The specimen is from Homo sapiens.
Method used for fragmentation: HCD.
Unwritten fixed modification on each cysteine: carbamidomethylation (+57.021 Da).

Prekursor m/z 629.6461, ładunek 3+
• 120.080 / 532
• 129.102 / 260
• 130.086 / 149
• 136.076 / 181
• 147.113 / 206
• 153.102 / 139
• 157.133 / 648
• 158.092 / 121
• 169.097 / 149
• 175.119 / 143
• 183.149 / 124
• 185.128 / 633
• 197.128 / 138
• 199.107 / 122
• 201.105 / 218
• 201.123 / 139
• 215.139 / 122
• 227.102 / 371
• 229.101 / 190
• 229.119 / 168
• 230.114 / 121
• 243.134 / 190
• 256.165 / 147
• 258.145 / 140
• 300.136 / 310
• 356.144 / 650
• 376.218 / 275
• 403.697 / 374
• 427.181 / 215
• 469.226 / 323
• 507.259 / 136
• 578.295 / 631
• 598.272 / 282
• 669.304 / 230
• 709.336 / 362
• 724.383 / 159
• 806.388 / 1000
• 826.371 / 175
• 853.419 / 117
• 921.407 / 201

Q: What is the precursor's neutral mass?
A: Neutral mass: 1885.916 Da; formula: (m/z − 1.00728) × 3.

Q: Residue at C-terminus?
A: Lysine, symbol K.

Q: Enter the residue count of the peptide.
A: 17 residues long.

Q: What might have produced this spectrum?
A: ALAPEELELDPMAMTQK [99%]

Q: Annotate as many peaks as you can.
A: 129.102: y1-H2O, 130.086: y1-NH3, 147.113: y1, 157.133: a2, 169.097: int AP, 185.128: b2, 199.107: int PE-CO, 201.105: int PM-CO, 201.123: int LD-CO, 215.139: int EL-CO, 227.102: int PE, 229.101: int PM, 229.119: int LD, 230.114: int TQ, 243.134: int EL, 256.165: b3, 258.145: y2-NH3, 300.136: int PMA, 356.144: int PEE, 376.218: y3, 403.697: y7++, 427.181: int APEE, 469.226: int PEEL, 507.259: y4, 578.295: y5, 598.272: int PEELE, 709.336: y6, 724.383: b7, 806.388: y7, 921.407: y8